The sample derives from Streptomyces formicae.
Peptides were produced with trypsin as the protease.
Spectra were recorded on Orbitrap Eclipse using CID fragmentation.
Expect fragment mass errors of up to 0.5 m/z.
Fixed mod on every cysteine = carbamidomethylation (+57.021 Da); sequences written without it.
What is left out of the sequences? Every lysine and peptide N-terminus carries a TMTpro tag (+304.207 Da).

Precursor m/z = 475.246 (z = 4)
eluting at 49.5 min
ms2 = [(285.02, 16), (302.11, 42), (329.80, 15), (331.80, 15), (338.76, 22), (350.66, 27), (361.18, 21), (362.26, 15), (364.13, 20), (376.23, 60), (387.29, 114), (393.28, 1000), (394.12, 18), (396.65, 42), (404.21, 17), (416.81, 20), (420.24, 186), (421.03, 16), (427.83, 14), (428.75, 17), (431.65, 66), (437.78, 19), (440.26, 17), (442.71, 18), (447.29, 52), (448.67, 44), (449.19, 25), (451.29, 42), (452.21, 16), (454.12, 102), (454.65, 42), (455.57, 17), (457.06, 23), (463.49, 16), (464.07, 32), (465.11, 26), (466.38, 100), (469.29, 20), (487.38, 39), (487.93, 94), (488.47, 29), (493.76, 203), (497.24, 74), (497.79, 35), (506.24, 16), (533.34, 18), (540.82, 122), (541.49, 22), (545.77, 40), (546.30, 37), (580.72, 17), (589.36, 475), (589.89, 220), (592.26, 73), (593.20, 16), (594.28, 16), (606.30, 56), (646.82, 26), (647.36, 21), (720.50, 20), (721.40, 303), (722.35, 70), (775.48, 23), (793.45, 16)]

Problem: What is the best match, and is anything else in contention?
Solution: DWDPSHRPPPAYR (99%)

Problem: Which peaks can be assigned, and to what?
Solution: 350.66 [y6++] | 540.82 [y9++] | 589.36 [y10++] | 393.28 [y10+++] | 646.82 [y11++] | 493.76 [y12+++] | 420.24 [b1] | 606.30 [b2] | 721.40 [b3] | 722.35 [b3 13C]

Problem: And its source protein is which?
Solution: Putative oxidoreductase (Putative secreted protein) (KY5_7082, A0A291QJV4), residues 295 to 307.